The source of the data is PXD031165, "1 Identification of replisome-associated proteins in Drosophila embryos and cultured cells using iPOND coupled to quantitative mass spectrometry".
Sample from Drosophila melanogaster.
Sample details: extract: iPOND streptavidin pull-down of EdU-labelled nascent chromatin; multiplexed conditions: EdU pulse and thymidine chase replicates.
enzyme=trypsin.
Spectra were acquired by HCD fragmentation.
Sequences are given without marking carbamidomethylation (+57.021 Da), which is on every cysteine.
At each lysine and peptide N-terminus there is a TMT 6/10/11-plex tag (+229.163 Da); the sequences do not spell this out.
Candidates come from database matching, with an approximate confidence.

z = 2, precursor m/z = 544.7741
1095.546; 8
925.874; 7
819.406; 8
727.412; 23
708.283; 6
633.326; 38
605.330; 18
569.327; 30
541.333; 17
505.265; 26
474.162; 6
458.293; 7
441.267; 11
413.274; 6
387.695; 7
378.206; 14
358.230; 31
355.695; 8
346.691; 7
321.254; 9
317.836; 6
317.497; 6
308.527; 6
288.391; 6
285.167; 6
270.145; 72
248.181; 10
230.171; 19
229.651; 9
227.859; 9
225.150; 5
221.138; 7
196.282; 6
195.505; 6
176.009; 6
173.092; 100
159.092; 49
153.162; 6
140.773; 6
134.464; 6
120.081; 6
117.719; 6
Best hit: QM(+15.99)QWPPG, probability 0.98
Precursor mass error: +1.2 ppm
Source protein: Histidine triad nucleotide binding protein 1, isoform A (HINT1, Q8STA5)
Protein positions: 144-150
Organism: Drosophila melanogaster
Observed mass: 1087.534 Da
Assignments: 159.09 -> immonium W, 173.09 -> y2, 230.17 -> cleaved tag, 270.15 -> y3, 358.23 -> b1, 441.27 -> b2-CH4SO, 505.27 -> b2, 569.33 -> b3-CH4SO, 605.33 -> a3, 633.33 -> b3, 819.41 -> b4